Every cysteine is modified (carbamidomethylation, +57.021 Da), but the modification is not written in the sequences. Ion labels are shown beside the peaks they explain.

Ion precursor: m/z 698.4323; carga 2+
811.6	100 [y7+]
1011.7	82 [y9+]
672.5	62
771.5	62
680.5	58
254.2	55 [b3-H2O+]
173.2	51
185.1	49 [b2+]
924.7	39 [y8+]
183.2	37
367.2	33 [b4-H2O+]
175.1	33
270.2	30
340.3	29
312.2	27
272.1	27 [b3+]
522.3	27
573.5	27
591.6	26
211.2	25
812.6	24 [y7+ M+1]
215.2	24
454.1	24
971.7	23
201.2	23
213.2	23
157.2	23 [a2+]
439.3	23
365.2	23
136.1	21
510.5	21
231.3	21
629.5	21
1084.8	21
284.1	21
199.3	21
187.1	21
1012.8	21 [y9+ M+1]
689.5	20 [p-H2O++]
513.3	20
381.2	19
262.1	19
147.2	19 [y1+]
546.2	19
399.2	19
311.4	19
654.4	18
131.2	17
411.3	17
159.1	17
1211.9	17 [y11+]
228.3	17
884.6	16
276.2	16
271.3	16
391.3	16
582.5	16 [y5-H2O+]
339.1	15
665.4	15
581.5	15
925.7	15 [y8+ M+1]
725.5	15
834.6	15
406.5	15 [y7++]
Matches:
- ALSISLPNQVILK (near certain)
PTMs: none
Theoretical neutral mass: 1394.8497 Da
Precursor error: +0.2 ppm
Taxon: Deinococcus radiodurans
Stretches of unproven order: A1-L2, P7-L12

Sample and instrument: Digestion enzyme: trypsin. The method of fragmentation was HCD. Fragments were measured at unit resolution, so match them within 0.5 m/z.